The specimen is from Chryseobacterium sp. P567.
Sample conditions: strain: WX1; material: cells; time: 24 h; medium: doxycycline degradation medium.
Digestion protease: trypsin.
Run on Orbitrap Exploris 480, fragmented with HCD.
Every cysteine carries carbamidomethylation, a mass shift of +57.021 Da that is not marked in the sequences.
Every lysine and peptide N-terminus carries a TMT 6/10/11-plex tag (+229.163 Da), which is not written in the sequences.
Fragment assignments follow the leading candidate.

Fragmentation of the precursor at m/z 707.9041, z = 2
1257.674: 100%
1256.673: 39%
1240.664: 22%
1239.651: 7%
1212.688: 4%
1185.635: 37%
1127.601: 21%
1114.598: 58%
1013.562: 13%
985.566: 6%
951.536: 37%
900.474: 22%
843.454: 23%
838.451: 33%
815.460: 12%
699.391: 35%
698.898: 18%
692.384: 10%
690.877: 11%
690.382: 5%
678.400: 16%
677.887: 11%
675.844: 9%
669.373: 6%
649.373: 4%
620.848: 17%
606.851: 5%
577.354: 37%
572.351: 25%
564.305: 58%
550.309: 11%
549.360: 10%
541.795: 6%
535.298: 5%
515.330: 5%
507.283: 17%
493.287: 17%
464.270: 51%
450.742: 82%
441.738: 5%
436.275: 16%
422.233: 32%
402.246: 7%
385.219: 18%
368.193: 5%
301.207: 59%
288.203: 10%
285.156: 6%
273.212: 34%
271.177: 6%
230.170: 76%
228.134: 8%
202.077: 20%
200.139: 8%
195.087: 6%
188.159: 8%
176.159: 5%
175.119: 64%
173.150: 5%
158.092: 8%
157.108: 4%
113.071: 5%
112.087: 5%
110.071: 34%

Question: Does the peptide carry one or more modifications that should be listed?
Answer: No, none.

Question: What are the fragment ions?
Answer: immonium H = 110.071, immonium R-NH3 = 112.087, y_1-H2O = 157.108, y_1-NH3 = 158.092, y_1 = 175.119, internal HG = 195.087, internal IN-CO = 200.139, internal IN = 228.134, cleaved tag = 230.170, y_2-NH3 = 271.177, a_1 = 273.212, internal GIN = 285.156, y_2 = 288.203, b_1 = 301.207, y_3-NH3 = 385.219, y_3 = 402.246, b_5^2 = 422.233, a_2 = 436.275, b_6-H2O^2 = 441.738, b_6^2 = 450.742, b_2 = 464.270, b_7^2 = 507.283, y_4 = 515.330, a_3 = 549.360, b_8^2 = 564.305, y_5 = 572.351, b_3 = 577.354, b_9^2 = 620.848, y_6-NH3 = 692.384, precursor-H2O^2 = 698.898, precursor-NH3^2 = 699.391, a_5 = 815.460, y_7 = 838.451, b_5 = 843.454, b_6 = 900.474, y_8 = 951.536, a_7 = 985.566, b_7 = 1013.562, y_9 = 1114.598, b_8 = 1127.601

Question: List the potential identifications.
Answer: AYLEHGINLR, probability 99%

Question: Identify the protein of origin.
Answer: Polyketide cyclase (EG352_04090, A0AAD1DU58, Chryseobacterium indologenes), residues 130 to 139; it is shared, with other genes numbering 1.